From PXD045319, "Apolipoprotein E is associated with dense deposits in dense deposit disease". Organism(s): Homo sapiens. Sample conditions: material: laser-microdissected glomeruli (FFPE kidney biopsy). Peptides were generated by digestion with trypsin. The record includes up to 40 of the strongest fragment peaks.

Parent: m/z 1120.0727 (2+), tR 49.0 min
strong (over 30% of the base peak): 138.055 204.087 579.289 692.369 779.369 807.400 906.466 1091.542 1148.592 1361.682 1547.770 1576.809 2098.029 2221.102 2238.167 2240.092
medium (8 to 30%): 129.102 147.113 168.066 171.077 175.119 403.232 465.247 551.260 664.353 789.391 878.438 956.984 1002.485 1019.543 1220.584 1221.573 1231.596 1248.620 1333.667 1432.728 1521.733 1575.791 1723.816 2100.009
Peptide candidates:
#1 LGEHNIE[Methyl]VLEGNEQFINAAK | about even
Peak labels: {"y1": 147.11, "y4": 403.23, "y10": 1091.54, "y11": 1220.58, "y12": 1333.67, "y13": 1432.73, "y14": 1575.79, "b5": 551.26, "b6": 664.35, "b7": 807.40, "b8": 906.47, "b9": 1019.54, "b10": 1148.59, "b15": 1723.82, "y1-H2O": 129.10, "b7-H2O": 789.39, "b18-H2O(2+)": 1002.49}